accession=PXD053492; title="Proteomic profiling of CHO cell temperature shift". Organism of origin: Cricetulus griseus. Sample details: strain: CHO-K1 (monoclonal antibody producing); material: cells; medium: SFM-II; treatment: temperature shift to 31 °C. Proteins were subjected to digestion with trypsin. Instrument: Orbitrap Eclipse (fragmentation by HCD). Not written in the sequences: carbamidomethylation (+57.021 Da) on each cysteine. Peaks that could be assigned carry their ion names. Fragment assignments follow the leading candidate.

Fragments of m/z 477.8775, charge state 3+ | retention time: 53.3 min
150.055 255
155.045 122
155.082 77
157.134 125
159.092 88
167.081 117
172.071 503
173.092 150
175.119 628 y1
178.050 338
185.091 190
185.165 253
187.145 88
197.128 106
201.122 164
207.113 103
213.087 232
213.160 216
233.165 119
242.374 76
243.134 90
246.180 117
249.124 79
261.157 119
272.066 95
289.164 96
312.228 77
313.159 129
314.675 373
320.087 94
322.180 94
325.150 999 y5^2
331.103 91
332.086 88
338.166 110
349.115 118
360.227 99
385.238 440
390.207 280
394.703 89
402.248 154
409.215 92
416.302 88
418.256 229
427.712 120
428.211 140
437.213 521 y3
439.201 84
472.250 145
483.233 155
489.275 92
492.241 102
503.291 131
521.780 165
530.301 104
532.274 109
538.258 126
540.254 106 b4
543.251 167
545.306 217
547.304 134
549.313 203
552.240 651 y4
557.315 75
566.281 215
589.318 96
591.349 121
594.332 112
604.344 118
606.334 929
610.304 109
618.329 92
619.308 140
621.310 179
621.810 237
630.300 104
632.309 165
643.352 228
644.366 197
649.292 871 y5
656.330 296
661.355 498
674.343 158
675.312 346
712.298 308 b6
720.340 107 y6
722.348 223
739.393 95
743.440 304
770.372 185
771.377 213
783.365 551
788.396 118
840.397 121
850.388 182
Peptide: KYTM(+15.99)GDAPDFDR [high]
Mods: oxidation on M4